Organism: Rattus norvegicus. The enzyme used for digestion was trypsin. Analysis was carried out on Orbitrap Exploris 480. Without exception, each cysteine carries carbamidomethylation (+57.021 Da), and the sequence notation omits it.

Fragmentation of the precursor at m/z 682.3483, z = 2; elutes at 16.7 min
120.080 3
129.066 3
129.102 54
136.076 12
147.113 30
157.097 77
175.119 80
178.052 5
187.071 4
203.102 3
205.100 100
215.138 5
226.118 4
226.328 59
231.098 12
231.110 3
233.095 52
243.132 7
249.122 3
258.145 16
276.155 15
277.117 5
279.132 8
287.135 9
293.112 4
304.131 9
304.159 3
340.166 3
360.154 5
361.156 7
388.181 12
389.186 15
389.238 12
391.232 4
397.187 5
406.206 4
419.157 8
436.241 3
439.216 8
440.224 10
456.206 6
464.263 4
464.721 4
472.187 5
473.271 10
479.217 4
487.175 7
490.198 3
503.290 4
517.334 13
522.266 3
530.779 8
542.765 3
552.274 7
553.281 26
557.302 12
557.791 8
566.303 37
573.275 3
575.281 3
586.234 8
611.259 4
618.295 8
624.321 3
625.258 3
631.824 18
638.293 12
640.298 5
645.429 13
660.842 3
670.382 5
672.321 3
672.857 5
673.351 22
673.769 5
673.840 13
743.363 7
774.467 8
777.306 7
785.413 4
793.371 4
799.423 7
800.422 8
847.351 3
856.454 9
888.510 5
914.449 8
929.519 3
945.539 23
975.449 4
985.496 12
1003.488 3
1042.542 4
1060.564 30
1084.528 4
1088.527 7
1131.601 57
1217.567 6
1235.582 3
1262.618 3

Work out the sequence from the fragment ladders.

With a charge of 2+, the precursor at m/z 682.3483 amounts to 1362.682 Da as a neutral molecule.

Here is the y series, read from the C-terminus and starting from water plus a proton (19.018):
y1 147.113: +128.095 = K
y2 276.155: +129.042 = E
y3 389.238: +113.083 = L/I
y4 517.334: +128.096 = K
y5 645.429: +128.095 = K
y6 774.467: +129.038 = E
y7 888.510: +114.043 = N
y8 945.539: +57.029 = G
y9 1060.564: +115.025 = D
y10 1131.601: +71.037 = A
The whole peptide (MH+) lies 232.09 above the last y ion, matching a mass that would fit M + T

b ladder, starting at 1.007 for a proton, read from the N-terminus:
b2 233.095: +232.088 = a mass that would fit M + T
b3 304.131: +71.036 = A
b4 419.157: +115.026 = D
b? 847.351: +428.194 = an unassigned stretch
b? 975.449: +128.098 = K
b? 1088.527: +113.078 = L/I
b? 1217.567: +129.040 = E
What remains between the final b ion and the whole peptide (MH+, less water)? 128.11 = K

These steps get as far as [gap 232.088]ADGNEKKLEK, leaving the gaps open. Any L could be I.

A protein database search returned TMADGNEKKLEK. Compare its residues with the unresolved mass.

TM weighs 232.088, for the gap of 232.088.
The peptide's calculated mass is 1362.681 Da.

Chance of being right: 99%
Peak identities: y_1+ = 147.113; y_2+ = 276.155; y_3+ = 389.238; y_4+ = 517.334; y_5+ = 645.429; y_6+ = 774.467; y_7+ = 888.510; y_8+ = 945.539; y_8++ = 473.271; y_9+ = 1060.564; y_9++ = 530.779; y_10+ = 1131.601; y_10++ = 566.303; y_11+ = 1262.618; y_11++ = 631.824; b_2+ = 233.095; b_3+ = 304.131; b_4+ = 419.157; b_8+ = 847.351; b_9+ = 975.449; b_10+ = 1088.527; b_11+ = 1217.567; y_1-H2O+ = 129.102; y_2-H2O+ = 258.145; y_7-NH3++ = 436.241; y_8-H2O++ = 464.263; y_9-H2O+ = 1042.542; y_9-NH3++ = 522.266; y_10-H2O++ = 557.302; y_10-NH3++ = 557.791; b_9-H2O++ = 479.217; a_2+ = 205.100; precursor-H2O++ = 673.351; precursor-NH3++ = 673.840; int AD = 187.071; int LE-CO = 215.138; int LE = 243.132